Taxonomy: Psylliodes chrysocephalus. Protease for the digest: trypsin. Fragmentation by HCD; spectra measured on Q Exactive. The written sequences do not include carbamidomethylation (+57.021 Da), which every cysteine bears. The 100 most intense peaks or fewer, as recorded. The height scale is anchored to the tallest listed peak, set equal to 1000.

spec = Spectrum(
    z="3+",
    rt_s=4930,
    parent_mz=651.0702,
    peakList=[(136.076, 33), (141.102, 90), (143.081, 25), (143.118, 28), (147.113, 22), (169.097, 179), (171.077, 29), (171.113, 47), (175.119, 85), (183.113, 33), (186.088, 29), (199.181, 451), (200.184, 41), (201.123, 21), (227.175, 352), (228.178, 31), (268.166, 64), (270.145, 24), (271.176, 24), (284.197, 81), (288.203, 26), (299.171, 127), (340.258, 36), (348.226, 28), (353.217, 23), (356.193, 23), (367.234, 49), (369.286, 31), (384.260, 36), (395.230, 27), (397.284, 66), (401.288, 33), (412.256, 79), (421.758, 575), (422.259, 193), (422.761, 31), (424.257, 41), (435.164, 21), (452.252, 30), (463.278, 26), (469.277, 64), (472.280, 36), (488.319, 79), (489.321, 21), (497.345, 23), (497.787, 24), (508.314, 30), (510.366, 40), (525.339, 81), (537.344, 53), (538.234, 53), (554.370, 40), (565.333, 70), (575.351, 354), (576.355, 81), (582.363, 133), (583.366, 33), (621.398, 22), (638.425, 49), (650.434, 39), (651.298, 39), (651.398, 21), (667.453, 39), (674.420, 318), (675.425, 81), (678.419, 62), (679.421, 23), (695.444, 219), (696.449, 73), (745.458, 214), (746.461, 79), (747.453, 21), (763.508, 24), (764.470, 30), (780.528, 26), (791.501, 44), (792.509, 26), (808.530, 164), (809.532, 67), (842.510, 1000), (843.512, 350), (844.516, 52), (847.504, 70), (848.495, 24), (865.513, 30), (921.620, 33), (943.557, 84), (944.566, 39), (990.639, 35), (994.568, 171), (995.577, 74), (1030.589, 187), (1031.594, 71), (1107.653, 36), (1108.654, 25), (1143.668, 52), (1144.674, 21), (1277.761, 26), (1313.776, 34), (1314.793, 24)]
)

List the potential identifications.
LIIGQLGLLSTPAVSSLIR
Probability: 0.99

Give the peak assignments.
- internal-PA-CO, 141.102
- internal-IG-CO, 143.118
- internal-PA, 169.097
- internal-IG, 171.113
- y1+, 175.119
- internal-LS-H2O, 183.113
- internal-GQ, 186.088
- a2+, 199.181
- a2+ iso1, 200.184
- internal-LS, 201.123
- b2+, 227.175
- b2+ iso1, 228.178
- internal-PAV, 268.166
- internal-TPA, 270.145
- y2-NH3+, 271.176
- internal-IIG, 284.197
- y2+, 288.203
- internal-IGQ, 299.171
- b3+, 340.258
- internal-GQLG, 356.193
- a4+, 369.286
- y3-NH3+, 384.260
- b4+, 397.284
- y3+, 401.288
- internal-IIGQ, 412.256
- y8++, 421.758
- y8++ iso1, 422.259
- y8++ iso2, 422.761
- y9-H2O++, 463.278
- y9++, 472.280
- y4+, 488.319
- y4+ iso1, 489.321
- a5+, 497.345
- b5-NH3+, 508.314
- b5+, 525.339
- y5+, 575.351
- y5+ iso1, 576.355
- b6-NH3+, 621.398
- b6+, 638.425
- a7+, 667.453
- y6+, 674.420
- y6+ iso1, 675.425
- b7-NH3+, 678.419
- b7-NH3+ iso1, 679.421
- b7+, 695.444
- b7+ iso1, 696.449
- y7+, 745.458
- y7+ iso1, 746.461
- b8-NH3+, 791.501
- b8-NH3+ iso1, 792.509
- b8+, 808.530
- b8+ iso1, 809.532
- y8+, 842.510
- y8+ iso1, 843.512
- y8+ iso2, 844.516
- b9+, 921.620
- y9+, 943.557
- y9+ iso1, 944.566
- b10-H2O+, 990.639
- y10+, 1030.589
- y10+ iso1, 1031.594
- y11+, 1143.668
- y11+ iso1, 1144.674
- y13+, 1313.776